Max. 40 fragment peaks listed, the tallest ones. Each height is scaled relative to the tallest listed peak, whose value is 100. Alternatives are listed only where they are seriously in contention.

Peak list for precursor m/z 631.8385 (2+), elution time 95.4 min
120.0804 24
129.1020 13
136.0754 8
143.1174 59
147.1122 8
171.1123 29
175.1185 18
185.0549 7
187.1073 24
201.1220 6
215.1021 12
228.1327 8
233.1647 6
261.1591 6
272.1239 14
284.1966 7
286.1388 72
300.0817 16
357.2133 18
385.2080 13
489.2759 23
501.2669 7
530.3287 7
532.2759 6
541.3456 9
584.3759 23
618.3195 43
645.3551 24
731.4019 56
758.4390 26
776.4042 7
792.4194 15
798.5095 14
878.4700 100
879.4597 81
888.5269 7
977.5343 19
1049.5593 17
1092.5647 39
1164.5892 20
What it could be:
- GIDVFLESLNR	secure, 99%
Theoretical neutral mass: 1261.6667 Da; Error: -3.3 ppm; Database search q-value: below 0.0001; Neutral mass: 1261.662 Da
Explained peaks:
- 175.1185: y1+
- 489.2759: y4+
- 618.3195: y5+
- 731.4019: y6+
- 878.4700: y7+
- 977.5343: y8+
- 1092.5647: y9+
- 171.1123: b2+
- 286.1388: b3+
- 385.2080: b4+
- 532.2759: b5+
- 645.3551: b6+
- 143.1174: a2+
- 357.2133: a4+
- 201.1220: internal-SL
- 228.1327: internal-LN
- 233.1647: internal-FL-CO
- 261.1591: internal-FL
- 120.0804: Imm-F
Probable co-eluting peptide: VDGLSFDILER (2+, m/z 632.33): b2+ 215.1021, b3+ 272.1239, y4+ 530.3287, y6+ 792.4194, y7+ 879.4597, y9+ 1049.5593, y10+ 1164.5892

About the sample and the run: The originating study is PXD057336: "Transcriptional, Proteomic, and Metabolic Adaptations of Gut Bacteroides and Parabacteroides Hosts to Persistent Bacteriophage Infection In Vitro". Proteins were digested with trypsin. Instrument: Orbitrap Exploris 480 (fragmentation by HCD).